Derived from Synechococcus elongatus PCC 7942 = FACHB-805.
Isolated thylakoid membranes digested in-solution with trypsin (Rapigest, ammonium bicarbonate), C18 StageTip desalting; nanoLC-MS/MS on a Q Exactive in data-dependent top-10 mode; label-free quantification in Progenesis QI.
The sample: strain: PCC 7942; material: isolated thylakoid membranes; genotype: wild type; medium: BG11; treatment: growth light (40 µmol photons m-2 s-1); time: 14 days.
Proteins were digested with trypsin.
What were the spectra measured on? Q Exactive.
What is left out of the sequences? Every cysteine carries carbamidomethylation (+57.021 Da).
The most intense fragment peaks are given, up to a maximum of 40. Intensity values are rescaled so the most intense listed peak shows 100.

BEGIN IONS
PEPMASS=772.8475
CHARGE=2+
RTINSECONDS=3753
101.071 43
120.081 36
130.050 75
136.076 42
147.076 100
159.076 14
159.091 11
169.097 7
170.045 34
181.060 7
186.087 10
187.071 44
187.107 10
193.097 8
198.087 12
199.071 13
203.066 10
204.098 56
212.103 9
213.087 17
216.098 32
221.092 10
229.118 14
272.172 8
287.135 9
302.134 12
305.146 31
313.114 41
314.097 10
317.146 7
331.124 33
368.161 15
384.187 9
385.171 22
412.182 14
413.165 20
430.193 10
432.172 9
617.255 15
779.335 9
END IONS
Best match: QSDVFGYIDSQTGQ [0.90]
Error: +0.9 ppm; Explained intensity: 85%; Bonds covered: 6 of 13; From protein: Uncharacterized protein (Synpcc7942_0575, Q31QR2); Location: 111-124; Measured neutral mass: 1543.680 Da; Specificity: one end was not made by the enzyme; Residues whose order the peaks leave open: Q1-S2, F5-Q11
Interpreted peaks: [(101.071, "a1"), (120.081, "F immonium"), (130.050, "y1-NH3"), (136.076, "Y immonium"), (147.076, "y1"), (159.076, "int. TG"), (186.087, "y2-H2O"), (187.071, "y2-NH3"), (193.097, "int. GY-CO"), (198.087, "b2-H2O"), (199.071, "b2-NH3"), (203.066, "int. SD"), (204.098, "y2"), (216.098, "b2"), (221.092, "int. GY"), (229.118, "int. ID"), (287.135, "y3-H2O"), (302.134, "int. SDV"), (305.146, "y3"), (313.114, "b3-H2O"), (314.097, "b3-NH3"), (317.146, "int. SQT"), (331.124, "b3"), (368.161, "int. FGY"), (412.182, "b4-H2O"), (413.165, "b4-NH3"), (430.193, "b4"), (432.172, "int. DSQT"), (617.255, "b6-NH3"), (779.335, "b7-H2O")]